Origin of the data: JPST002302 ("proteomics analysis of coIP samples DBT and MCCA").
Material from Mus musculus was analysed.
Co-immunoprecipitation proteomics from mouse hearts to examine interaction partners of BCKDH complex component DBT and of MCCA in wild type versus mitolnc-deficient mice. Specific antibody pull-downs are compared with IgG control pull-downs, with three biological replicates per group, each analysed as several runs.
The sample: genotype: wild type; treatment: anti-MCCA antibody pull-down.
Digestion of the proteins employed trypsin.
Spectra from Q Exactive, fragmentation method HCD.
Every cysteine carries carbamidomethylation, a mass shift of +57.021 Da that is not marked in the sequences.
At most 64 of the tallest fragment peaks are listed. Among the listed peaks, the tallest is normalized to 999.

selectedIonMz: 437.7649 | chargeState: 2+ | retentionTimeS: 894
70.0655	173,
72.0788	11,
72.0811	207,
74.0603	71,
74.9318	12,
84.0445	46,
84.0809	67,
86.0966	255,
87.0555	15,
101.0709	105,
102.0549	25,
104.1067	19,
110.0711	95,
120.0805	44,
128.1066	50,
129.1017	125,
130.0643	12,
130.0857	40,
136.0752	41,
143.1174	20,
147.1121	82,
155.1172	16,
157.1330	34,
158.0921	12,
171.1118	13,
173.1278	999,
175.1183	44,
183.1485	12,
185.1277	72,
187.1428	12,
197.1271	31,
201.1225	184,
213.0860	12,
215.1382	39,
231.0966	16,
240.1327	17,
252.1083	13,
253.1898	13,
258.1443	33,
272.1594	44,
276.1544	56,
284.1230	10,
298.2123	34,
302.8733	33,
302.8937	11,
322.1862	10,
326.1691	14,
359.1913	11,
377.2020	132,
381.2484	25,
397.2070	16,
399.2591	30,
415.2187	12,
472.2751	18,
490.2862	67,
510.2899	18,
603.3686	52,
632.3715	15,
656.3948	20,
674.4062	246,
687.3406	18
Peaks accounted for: 147.1121 [y(1)] | 276.1544 [y(2)] | 377.2020 [y(3)] | 490.2862 [y(4)] | 603.3686 [y(5)] | 674.4062 [y(6)] | 201.1225 [b(2)] | 272.1594 [b(3)] | 129.1017 [y(1)-H2O] | 130.0857 [y(1)-NH3] | 258.1443 [y(2)-H2O] | 359.1913 [y(3)-H2O] | 472.2751 [y(4)-H2O] | 656.3948 [y(6)-H2O] | 74.0603 [a(1)] | 173.1278 [a(2)] | 143.1174 [int VA-CO] | 157.1330 [int AL-CO] | 171.1118 [int VA] | 185.1277 [int AL] | 187.1428 [int LT-CO] | 197.1271 [int LT-H2O] | 213.0860 [int TE-H2O] | 215.1382 [int LT] | 231.0966 [int TE] | 298.2123 [int ALL] | 399.2591 [int ALLT] | 72.0811 [immonium V] | 84.0445 [immonium E-H2O] | 84.0809 [immonium K-NH3] | 86.0966 [immonium L/I] | 102.0549 [immonium E]
Best candidate: TVALLTEK - 99%
Calculated monoisotopic mass: 873.5171 Da
Intensity explained: 78%
Bond coverage: 6 of 7
Source protein: Mitochondrial inner membrane m-AAA protease component AFG3L2 (Afg3l2, Q8JZQ2)
Protein's organism: Mus musculus
Measured neutral mass: 873.515 Da
Residues whose order the peaks leave open: T1-V2